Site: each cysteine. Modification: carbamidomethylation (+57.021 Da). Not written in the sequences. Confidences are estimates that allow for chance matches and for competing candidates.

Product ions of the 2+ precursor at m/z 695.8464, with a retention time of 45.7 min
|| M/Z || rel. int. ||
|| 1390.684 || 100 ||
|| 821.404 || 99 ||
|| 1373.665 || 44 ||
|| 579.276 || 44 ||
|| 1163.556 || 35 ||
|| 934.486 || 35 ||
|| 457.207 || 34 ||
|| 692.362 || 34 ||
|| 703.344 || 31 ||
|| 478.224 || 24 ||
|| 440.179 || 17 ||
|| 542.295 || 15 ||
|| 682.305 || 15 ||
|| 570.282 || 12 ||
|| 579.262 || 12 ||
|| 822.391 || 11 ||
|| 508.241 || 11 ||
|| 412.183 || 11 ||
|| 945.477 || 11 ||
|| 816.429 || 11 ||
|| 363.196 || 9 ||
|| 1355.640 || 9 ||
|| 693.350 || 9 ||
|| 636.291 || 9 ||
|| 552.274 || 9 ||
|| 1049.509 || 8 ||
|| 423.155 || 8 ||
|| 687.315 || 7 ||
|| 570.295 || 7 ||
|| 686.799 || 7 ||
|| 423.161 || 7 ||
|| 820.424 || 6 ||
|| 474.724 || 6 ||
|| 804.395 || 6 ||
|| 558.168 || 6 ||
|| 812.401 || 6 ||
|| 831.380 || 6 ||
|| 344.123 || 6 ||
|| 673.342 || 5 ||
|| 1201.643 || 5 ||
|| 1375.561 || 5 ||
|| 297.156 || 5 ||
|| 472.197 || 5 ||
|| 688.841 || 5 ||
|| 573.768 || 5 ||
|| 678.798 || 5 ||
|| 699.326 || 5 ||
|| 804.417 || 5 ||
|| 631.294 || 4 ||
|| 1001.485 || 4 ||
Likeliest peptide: LNNDIELTN[Deamidated]STR - 98%
Matched intensity: 64% | Cleavages seen: 8 of 11 | Precursor neutral mass: 1389.678 Da | Residues the ladder does not order: L1-N2, S10-R12
Ions assigned:
m/z 344.123: internal NND
m/z 363.196: y3
m/z 440.179: b4-NH3
m/z 457.207: b4
m/z 478.224: y4
m/z 542.295: a5
m/z 552.274: b5-H2O
m/z 570.282: b5
m/z 573.768: y10-NH3++
m/z 579.276: y5
m/z 682.305: b6-NH3
m/z 692.362: y6
m/z 699.326: b6
m/z 812.401: b7
m/z 821.404: y7
m/z 934.486: y8
m/z 1049.509: y9
m/z 1163.556: y10
m/z 1390.684: precursor

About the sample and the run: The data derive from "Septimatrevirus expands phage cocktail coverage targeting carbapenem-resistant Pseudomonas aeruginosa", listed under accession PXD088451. Proteins were proteolysed with trypsin. The instrument was timsTOF HT.